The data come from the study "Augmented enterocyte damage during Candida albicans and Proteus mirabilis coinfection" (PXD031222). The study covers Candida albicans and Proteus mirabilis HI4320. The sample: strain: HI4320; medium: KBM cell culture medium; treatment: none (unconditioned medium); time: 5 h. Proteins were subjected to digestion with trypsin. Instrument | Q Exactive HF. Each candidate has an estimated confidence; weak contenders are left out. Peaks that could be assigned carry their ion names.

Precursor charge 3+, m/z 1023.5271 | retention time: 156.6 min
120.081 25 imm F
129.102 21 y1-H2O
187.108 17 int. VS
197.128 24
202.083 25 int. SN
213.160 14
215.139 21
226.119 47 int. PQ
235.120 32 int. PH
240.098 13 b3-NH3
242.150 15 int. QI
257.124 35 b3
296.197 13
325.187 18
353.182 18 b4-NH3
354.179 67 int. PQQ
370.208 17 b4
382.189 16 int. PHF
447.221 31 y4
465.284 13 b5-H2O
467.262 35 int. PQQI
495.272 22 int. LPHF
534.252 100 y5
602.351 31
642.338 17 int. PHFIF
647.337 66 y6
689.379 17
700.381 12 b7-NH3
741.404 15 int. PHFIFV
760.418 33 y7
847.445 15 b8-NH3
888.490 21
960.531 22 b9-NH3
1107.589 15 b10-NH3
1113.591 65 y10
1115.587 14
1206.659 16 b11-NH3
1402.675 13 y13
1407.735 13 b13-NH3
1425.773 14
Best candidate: QGALLPHFIFVSNIESSDPQQIISGNEK, probability 0.90
Modifications: none; Formula: C137H214N36O44; Error: -0.6 ppm; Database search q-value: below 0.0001; From protein: Glycine--tRNA ligase beta subunit (glyS, B4EZ95); Location: 294-321; Precursor neutral mass: 3067.559 Da; Order taken from the database: Q1-A3, L5-E15, S16-D18, P19-Q21, G25-K28